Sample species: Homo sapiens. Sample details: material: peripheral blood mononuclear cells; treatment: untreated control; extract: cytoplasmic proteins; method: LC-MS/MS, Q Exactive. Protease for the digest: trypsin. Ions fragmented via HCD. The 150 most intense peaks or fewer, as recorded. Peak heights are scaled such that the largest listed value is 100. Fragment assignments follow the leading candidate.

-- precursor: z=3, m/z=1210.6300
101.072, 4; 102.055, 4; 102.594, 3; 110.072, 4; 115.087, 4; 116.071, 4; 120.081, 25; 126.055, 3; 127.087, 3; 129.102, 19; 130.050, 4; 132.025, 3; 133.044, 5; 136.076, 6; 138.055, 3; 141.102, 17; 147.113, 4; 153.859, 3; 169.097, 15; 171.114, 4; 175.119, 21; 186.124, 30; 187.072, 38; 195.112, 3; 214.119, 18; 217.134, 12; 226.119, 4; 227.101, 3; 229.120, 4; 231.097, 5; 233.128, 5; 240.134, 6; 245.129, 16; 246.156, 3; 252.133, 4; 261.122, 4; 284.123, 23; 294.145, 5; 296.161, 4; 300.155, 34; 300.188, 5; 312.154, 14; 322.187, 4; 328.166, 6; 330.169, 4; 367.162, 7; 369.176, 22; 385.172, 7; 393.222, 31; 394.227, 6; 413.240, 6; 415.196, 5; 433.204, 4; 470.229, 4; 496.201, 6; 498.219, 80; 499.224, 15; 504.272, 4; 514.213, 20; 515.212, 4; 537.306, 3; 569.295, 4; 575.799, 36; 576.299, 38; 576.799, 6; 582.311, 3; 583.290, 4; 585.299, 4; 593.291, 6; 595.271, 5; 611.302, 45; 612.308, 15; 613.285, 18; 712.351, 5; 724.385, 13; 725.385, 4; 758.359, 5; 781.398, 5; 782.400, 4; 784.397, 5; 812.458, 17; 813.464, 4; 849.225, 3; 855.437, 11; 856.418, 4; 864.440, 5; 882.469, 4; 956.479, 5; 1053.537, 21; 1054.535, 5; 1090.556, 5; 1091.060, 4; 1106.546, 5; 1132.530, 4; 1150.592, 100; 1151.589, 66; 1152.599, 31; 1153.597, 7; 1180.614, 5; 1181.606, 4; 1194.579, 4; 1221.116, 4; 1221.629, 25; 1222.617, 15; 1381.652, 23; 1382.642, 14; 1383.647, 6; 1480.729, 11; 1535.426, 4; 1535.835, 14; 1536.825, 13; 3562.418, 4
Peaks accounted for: 175.119: y1; 246.156: y2; 393.222: y3; 784.397: y6; 855.437: y7; 956.479: y8; 1053.537: y9; 1150.592: y10; 575.799: y10++; 1221.629: y11; 1381.652: y12; 1480.729: y13; 470.229: y8-NH3++; 312.154: b3-NH3; 369.176: b4-NH3; 498.219: b5-NH3; 611.302: b6-NH3; 724.385: b7-NH3; 882.469: b9-NH3; 1180.614: b12-NH3; 101.072: a1; 141.102: internal-PA-CO; 169.097: internal-PA; 171.114: internal-LG; 187.072: internal-GE; 195.112: internal-PP; 229.120: internal-EV; 231.097: internal-TE; 284.123: internal-PAD; 296.161: internal-PPT; 300.155: internal-LGE; 385.172: internal-PADT; 413.240: internal-LGEL; 514.213: internal-PADTE; 613.285: internal-PADTEV; 102.055: imm. E; 120.081: imm. F; 133.044: imm. C(cam); 136.076: imm. Y; 394.227: y3 iso1; 499.224: b5-NH3 iso1; 515.212: internal-PADTE iso1; 576.299: y10++ iso1; 576.799: y10++ iso2; 612.308: b6-NH3 iso1; 725.385: b7-NH3 iso1; 1054.535: y9 iso1; 1151.589: y10 iso1; 1152.599: y10 iso2; 1153.597: y10 iso3
First choice: QSLGELIGTLNAAK[+42.0106]VPADTEVVC[+57.0215]APPTAYIDFAR (fairly confident)
PTMs: acetylation on K14 and carbamidomethylation on C23; Theoretical neutral mass: 3628.8447 Da; Mass error: +6.5 ppm; Intensity explained: 70%; Bond coverage: 11 of 33; From protein: Triosephosphate isomerase (TPI1, P60174); Location: 20-53; Neutral mass: 3628.868 Da; Residues whose order the peaks leave open: Q1-V21, Y29-D31